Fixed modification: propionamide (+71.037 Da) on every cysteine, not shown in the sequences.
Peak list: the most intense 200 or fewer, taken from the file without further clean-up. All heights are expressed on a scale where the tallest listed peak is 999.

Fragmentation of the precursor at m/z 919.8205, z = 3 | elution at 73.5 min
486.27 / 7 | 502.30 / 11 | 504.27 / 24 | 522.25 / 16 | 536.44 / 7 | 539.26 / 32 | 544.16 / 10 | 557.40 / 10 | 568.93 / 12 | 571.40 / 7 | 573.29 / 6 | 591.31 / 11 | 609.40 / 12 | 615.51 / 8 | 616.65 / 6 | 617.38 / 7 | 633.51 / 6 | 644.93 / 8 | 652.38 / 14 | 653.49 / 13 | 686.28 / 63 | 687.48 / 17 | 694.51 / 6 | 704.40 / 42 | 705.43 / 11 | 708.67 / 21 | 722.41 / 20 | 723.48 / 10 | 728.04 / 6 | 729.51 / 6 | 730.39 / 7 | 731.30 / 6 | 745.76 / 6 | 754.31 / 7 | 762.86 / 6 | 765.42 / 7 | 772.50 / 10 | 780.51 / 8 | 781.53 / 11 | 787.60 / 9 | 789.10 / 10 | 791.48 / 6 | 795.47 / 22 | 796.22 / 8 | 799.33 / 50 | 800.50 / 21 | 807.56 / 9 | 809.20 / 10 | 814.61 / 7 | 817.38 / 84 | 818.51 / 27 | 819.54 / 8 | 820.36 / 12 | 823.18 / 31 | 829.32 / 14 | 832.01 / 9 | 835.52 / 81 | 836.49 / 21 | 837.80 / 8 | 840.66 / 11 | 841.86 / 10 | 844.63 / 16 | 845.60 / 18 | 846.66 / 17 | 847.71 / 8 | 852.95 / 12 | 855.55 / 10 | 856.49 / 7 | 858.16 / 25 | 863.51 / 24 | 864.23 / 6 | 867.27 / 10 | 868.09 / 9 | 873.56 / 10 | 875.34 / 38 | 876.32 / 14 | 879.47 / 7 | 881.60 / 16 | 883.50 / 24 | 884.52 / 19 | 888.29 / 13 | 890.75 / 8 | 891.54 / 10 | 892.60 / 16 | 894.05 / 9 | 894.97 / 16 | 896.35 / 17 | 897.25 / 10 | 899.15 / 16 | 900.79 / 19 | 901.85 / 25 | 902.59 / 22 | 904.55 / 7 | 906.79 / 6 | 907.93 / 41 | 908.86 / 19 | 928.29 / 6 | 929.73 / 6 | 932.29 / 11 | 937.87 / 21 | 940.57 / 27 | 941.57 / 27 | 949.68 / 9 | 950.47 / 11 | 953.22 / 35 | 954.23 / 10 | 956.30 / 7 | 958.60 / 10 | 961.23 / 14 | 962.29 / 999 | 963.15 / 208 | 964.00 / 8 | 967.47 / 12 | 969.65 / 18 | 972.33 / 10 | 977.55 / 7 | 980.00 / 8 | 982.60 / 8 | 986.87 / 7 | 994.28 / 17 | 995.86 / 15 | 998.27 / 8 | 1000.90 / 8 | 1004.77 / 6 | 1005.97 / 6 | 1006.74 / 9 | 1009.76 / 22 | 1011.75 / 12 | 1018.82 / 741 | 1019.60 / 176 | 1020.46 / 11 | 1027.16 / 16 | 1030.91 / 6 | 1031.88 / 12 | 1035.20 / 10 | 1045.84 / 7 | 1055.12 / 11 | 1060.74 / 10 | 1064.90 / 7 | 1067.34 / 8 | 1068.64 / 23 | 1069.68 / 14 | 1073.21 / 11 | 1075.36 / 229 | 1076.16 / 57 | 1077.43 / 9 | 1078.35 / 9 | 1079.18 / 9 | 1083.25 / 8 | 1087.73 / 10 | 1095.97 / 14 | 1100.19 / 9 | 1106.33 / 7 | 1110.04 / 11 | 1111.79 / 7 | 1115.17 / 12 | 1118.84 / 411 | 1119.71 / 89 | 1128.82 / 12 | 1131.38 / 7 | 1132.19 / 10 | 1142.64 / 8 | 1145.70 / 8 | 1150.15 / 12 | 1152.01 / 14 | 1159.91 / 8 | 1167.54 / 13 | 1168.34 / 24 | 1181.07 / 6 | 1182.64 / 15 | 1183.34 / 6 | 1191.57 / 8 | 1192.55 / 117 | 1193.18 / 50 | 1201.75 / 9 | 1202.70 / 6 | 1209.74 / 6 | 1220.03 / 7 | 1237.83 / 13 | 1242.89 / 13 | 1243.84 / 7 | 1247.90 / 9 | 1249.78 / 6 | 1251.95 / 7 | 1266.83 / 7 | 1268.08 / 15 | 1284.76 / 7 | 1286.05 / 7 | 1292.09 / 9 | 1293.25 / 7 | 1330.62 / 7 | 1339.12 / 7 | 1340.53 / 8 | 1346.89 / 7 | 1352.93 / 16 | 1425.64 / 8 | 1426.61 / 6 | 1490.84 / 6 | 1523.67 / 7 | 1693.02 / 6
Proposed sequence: SDATFSILPTPVITIDKPNGSEIWR (strong, 90%)
Calculated monoisotopic mass: 2756.4385 Da | Error: +0.4 ppm | Explained intensity: 52% | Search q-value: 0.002 | Measured neutral mass: 2756.440 Da
Ion assignments:
y12++: 708.67
y17++: 962.29
y18++: 1018.82
y19++: 1075.36
y20++: 1118.84
y21++: 1192.55
b8: 835.52
y8-NH3: 941.57
y9-H2O: 1068.64
y17-H2O++: 953.22
y18-H2O++: 1009.76
b7-H2O: 704.40
b8-H2O: 817.38
b7-H2O 13C: 705.43
b8-H2O 13C: 818.51
y9-H2O 13C: 1069.68

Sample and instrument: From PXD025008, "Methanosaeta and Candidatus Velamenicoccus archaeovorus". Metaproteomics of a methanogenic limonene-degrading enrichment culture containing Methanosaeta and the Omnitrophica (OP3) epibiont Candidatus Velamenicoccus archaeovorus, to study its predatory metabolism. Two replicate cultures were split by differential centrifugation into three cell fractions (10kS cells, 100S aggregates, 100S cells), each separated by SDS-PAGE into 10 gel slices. Recorded for this sample: run type: fraction series; organism: Methanosaeta and Candidatus Velamenicoccus archaeovorus (enrichment culture); material: cells; medium: methanogenic medium with limonene as carbon source; extract: 10 000 S pellet (10kS cells); fraction: gel slice 02. Proteins were subjected to digestion with trypsin. Fragmentation by CID; spectra measured on LTQ Orbitrap Velos. Fragment m/z values are accurate only to about 0.5.